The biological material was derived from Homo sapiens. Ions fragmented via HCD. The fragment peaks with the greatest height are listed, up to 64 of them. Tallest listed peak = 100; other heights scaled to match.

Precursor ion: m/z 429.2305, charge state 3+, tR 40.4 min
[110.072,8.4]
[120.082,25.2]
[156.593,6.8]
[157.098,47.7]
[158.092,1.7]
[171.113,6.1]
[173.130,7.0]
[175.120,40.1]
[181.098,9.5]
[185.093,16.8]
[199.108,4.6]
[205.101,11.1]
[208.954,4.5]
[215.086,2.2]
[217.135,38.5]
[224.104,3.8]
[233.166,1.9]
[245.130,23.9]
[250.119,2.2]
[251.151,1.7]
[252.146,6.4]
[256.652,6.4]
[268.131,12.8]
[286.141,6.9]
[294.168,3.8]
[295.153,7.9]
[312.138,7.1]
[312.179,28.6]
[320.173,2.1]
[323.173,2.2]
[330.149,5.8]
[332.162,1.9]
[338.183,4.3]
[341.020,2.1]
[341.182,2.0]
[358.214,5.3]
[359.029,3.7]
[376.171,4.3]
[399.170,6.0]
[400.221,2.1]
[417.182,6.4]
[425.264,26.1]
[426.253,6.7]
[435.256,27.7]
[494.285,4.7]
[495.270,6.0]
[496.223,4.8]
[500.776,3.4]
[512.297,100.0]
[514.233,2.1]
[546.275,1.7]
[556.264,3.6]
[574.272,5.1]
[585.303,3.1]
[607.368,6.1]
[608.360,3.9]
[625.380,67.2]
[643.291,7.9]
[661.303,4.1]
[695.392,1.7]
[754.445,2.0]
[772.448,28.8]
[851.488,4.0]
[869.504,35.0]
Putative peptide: SPTMPFLSLHR [confident]
Mods: none
Formula: C58H92N16O15S
Theoretical neutral mass: 1284.6649 Da
Error: +3.7 ppm
Matched intensity: 92%
Cleavages seen: 10 of 10
Organism: Homo sapiens
Precursor neutral mass: 1284.670 Da
Order taken from the database: none
Peak labels: 110.072: immonium H, 120.082: immonium F, 156.593: y2(2+), 157.098: a2, 158.092: y1-17, 171.113: PT-28 internal, 175.120: y1, 181.098: PT-18 internal, 185.093: b2, 199.108: PT internal, 217.135: PF-28 internal, 245.130: PF internal, 251.151: LH internal, 256.652: y4(2+), 268.131: b3-18, 286.141: b3, 294.168: y2-18, 295.153: y2-17, 312.138: PTM-18 internal, 312.179: y2, 320.173: SLH-18 internal, 330.149: PTM internal, 338.183: SLH internal, 358.214: PFL internal, 376.171: MPF internal, 399.170: b4-18, 400.221: y10(3+), 417.182: b4, 425.264: y3, 426.253: y7-18(2+), 435.256: y7(2+), 494.285: y4-18, 495.270: y4-17, 496.223: b5-18, 500.776: y8(2+), 512.297: y4, 514.233: b5, 574.272: PTMPF internal, 607.368: y5-18, 608.360: y5-17, 625.380: y5, 643.291: b6-18, 661.303: b6, 695.392: PFLSLH internal, 754.445: y6-18, 772.448: y6, 851.488: y7-18, 869.504: y7